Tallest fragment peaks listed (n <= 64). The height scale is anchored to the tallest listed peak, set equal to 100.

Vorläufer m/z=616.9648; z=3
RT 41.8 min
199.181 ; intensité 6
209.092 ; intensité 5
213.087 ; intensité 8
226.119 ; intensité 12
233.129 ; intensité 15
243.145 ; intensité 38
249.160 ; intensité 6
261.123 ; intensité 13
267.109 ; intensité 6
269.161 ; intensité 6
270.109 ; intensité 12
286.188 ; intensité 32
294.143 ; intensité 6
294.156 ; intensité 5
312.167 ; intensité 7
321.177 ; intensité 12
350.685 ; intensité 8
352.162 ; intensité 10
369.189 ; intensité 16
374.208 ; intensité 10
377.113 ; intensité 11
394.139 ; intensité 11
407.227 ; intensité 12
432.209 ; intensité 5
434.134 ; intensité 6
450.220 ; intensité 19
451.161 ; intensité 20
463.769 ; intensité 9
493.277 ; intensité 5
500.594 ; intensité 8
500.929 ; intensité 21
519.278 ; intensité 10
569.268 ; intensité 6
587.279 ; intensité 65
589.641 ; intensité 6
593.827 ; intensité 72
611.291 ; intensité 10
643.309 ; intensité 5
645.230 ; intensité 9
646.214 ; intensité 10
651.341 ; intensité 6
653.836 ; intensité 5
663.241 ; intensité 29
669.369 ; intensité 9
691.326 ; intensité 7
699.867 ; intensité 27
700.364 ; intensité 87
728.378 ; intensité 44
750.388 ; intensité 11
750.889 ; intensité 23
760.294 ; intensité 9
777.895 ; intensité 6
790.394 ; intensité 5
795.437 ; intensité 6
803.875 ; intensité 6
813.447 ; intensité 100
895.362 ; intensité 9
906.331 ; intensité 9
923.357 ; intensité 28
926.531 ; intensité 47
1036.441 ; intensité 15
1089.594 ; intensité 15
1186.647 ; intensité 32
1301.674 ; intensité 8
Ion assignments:
321.177 y3 +SSK
450.220 y4 +E
587.279 y5 +H
294.143 y5^2
700.364 y6 +I
350.685 y6^2
813.447 y7 +I
407.227 y7^2
926.531 y8 +I
463.769 y8^2
1089.594 y9 +Y
1186.647 y10 +P
593.827 y10^2
1301.674 y11 +D
651.341 y11^2
699.867 y12^2 +P
728.378 y13^2 +G
803.875 y14^2 +C[Trioxidation]
243.145 b2 +KN
394.139 b3 +C[Trioxidation]
451.161 b4 +G
663.241 b6 +PD
760.294 b7 +P
923.357 b8 +Y
1036.441 b9 +I
432.209 y4-18
569.268 y5-18
795.437 y7-18
226.119 b2-17
377.113 b3-17
434.134 b4-17
645.230 b6-18
646.214 b6-17
906.331 b8-17
691.326 b12-18^2
895.362 a8
611.291 p-17^3
213.087 int(PD)
233.129 int(PY-28)
261.123 int(PY)
267.109 int(HE)
270.109 int(GPD)
374.208 int(PYI)
493.277 int(IIHE)
Sequence: KNC[Trioxidation]GPDPYIIIHESSK (90%)
Modified residues: trioxidation on C3 | Molecular formula: C79H125N21O28S | Calculated mass: 1847.8724 Da | Explained intensity: 82% | Protein match: Minichromosome maintenance protein 5 (MCM5, P29496) | Location: 234-249 | Taxon: Saccharomyces cerevisiae | Measured neutral mass: 1847.873 Da | Residues the ladder does not order: K1-N2, S14-K16

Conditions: Sample organism: Saccharomyces cerevisiae. Recorded for this sample: run type: fraction series; material: purified MCM2-7 double hexamer-Sld3/Sld7 protein complex; treatment: BS3 crosslinking; dose: 5 mM BS3; extract: tryptic peptides, size exclusion enriched crosslinked peptides; fraction: SEC fraction 10. Protease used: trypsin. Spectra were acquired on Orbitrap Fusion Lumos.